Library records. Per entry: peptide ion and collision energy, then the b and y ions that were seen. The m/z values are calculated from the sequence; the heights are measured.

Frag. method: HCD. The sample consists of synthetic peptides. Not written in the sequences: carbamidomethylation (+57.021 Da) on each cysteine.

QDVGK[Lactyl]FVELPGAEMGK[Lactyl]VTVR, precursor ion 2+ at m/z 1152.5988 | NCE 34
[175.119]=11 [y1],
[244.093]=10 [b2],
[274.187]=2 [y2],
[343.161]=7 [b3],
[375.235]=4 [y3],
[400.183]=13 [b4],
[474.303]=3 [y4],
[600.299]=5 [b5],
[731.441]=3 [y6],
[747.367]=4 [b6],
[862.482]=9 [y7],
[975.478]=3 [b8],
[991.524]=3 [y8],
[1119.583]=6 [y10],
[1216.635]=100 [y11],
[1329.719]=24 [y12],
[1458.762]=26 [y13],
[1557.830]=13 [y14],
[1704.899]=13 [y15],
[1962.036]=4 [y17]

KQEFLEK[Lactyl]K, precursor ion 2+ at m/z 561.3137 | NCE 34
[147.113]=46 [y1],
[257.161]=14 [b2],
[347.229]=100 [y2],
[386.203]=10 [b3],
[476.271]=27 [y3],
[488.261]=12 [b7^2+],
[533.272]=2 [b4],
[589.356]=22 [y4],
[646.356]=9 [b5],
[736.424]=34 [y5],
[775.398]=17 [b6],
[865.467]=66 [y6],
[975.515]=18 [b7],
[993.525]=46 [y7]

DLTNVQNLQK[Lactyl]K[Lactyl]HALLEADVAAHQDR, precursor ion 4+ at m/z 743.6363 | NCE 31
[175.119]=88 [y1],
[229.118]=100 [b2],
[278.135]=29 [y4^2+],
[290.146]=9 [y2],
[313.654]=13 [y5^2+],
[330.166]=32 [b3],
[349.172]=28 [y6^2+],
[398.707]=39 [y7^2+],
[418.204]=30 [y3],
[444.209]=10 [b4],
[476.256]=4 [b11^3+],
[491.739]=7 [y9^2+],
[515.930]=10 [y14^3+],
[543.277]=23 [b5],
[555.263]=60 [y4],
[556.260]=17 [y10^2+],
[626.300]=85 [y5],
[649.341]=32 [y16^3+],
[697.338]=46 [y6],
[704.863]=9 [y13^2+],
[767.736]=23 [y19^3+],
[773.392]=27 [y14^2+],
[785.379]=12 [b7],
[796.406]=30 [y7],
[810.423]=16 [y20^3+],
[843.445]=39 [y21^3+],
[881.460]=16 [y22^3+],
[911.433]=15 [y8],
[915.142]=18 [y23^3+],
[982.470]=34 [y9],
[1031.052]=5 [b17^2+],
[1037.537]=5 [y17^2+],
[1088.566]=6 [b18^2+],
[1094.079]=9 [y18^2+],
[1111.513]=14 [y10],
[1151.101]=43 [y19^2+],
[1224.597]=11 [y11],
[1337.681]=7 [y12],
[1408.718]=1 [y13],
[1545.777]=7 [y14],
[1634.850]=5 [b13]

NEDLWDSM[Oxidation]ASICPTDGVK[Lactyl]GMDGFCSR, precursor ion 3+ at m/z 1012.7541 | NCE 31
[175.119]=47 [y1],
[244.093]=58 [b2],
[262.151]=14 [y2],
[359.120]=100 [b3],
[422.182]=7 [y3],
[472.204]=59 [b4],
[626.271]=10 [y5],
[643.287]=10 [y11^2+],
[658.283]=25 [b5],
[773.310]=22 [b6],
[860.342]=7 [b7],
[929.360]=53 [y8],
[1007.378]=29 [b8],
[1278.531]=23 [b11],
[1285.566]=54 [y11],
[1958.840]=11 [y17]